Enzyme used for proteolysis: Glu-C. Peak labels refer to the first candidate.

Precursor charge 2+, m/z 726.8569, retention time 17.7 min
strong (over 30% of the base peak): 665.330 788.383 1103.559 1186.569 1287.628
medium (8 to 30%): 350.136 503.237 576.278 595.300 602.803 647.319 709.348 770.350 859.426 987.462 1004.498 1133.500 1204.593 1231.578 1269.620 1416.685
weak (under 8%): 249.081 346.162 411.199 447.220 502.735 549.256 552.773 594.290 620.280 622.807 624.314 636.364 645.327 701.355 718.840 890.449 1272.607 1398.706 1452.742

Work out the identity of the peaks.
788.383 -> y7, 859.426 -> y8 +A, 447.220 -> b4, 594.290 -> b5 +F, 665.330 -> b6 +A, 890.449 -> b8 +PQ, 1004.498 -> b9 +N, 1103.559 -> b10 +V, 1204.593 -> b11 +T, 576.278 -> b5-H2O, 647.319 -> b6-H2O, 987.462 -> b9-NH3, 1186.569 -> b11-H2O, 1287.628 -> b12-H2O, 411.199 -> int(APQN)

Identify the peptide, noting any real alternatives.
M(+15.99)VVTFAPQNVTTE, 0.99

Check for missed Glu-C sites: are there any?
None present.